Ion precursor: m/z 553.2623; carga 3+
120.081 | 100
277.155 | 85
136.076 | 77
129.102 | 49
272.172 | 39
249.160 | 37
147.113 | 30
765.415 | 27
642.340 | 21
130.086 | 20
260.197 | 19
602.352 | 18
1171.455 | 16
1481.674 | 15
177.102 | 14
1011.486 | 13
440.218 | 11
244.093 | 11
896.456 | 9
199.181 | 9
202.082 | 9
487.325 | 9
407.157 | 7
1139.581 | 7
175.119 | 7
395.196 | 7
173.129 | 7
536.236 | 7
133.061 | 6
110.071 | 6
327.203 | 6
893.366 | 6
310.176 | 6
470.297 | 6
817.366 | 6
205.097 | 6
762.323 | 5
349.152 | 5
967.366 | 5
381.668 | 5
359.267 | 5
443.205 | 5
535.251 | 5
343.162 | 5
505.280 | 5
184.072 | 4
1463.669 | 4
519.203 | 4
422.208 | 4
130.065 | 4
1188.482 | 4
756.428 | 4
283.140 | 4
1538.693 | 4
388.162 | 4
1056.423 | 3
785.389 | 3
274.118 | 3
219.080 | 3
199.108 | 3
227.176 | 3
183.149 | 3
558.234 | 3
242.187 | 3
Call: GFS[Dehydrated]GGMKDMYDQVLK, 75%
Observed mass: 1656.765 Da
Fragment annotation: imm F at 120.08, y1-18 at 129.10, y1-17 at 130.09, imm Y at 136.08, y1 at 147.11, a2 at 177.10, int. S[Dehydrated]GG at 184.07, b2 at 205.10, y2-18 at 242.19, int. DQ at 244.09, y2 at 260.20, b3 at 274.12, int. DQV at 343.16, y3 at 359.27, b8^2 at 381.67, b5 at 388.16, int. YDQ at 407.16, y7-17^2 at 440.22, y4-17 at 470.30, y4 at 487.33, b6 at 519.20, y5 at 602.35, b8 at 762.32, y6 at 765.42, b9 at 893.37, y7 at 896.46, y8 at 1011.49, b10 at 1056.42, y9 at 1139.58, b11 at 1171.46

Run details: The material is from Homo sapiens. Experimental condition: strain: HEK293T; material: cell lysate pulldown; extract: neutravidin affinity pulldown. Digested with trypsin. Note that the instrument was Orbitrap Exploris 480. Fragment m/z values are singly charged equivalents where a charge could be assigned, and as recorded otherwise.